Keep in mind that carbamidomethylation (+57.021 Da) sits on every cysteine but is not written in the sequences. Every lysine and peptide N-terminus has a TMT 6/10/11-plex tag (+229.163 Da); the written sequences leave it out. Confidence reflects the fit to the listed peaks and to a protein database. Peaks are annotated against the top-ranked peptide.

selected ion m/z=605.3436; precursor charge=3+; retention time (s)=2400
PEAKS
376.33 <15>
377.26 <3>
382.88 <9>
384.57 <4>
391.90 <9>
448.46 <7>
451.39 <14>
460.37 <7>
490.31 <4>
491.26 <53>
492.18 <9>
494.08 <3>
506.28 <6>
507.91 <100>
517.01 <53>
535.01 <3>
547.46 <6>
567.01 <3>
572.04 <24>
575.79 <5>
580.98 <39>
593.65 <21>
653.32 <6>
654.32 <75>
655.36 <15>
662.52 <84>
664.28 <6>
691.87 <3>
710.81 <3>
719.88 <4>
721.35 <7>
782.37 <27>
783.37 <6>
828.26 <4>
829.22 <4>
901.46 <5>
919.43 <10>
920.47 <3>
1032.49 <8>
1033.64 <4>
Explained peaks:
376.33	y1
491.26	y2
654.32	y3
782.37	y4
391.90	y4 2+
547.46	y7 2+
575.79	y8 2+
506.28	b2
664.28	b4
721.35	b5
919.43	b7
460.37	b7 2+
1032.49	b8
517.01	b8 2+
580.98	b9 2+
662.52	b10 2+
719.88	b11 2+
901.46	b7-H2O
451.39	b7-H2O 2+
507.91	b8-H2O 2+
572.04	b9-H2O 2+
653.32	b10-H2O 2+
377.26	y1 isotope
492.18	y2 isotope
655.36	y3 isotope
783.37	y4 isotope
920.47	b7 isotope
1033.64	b8 isotope
Suggested sequence: YLSAGPTLQYDK
Assignment confidence: very strong, 99%
Modified residues: only the fixed ones
Theoretical neutral mass: 1813.0027 Da
From protein: Vang-like protein 1 (VANGL1, Q8TAA9)
Position in protein: 444-455

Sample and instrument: The sample derives from Homo sapiens. Recorded for this sample: material: cells (streptavidin-enriched proximity-labeled proteins); genotype: doxycycline-inducible AT1R-APEX overexpression; extract: biotin-streptavidin enrichment; method: TMT multiplexed labeling, Orbitrap. Protease used: trypsin. Dissociation method: CID. MS2 resolution: low (0.5 m/z tolerance).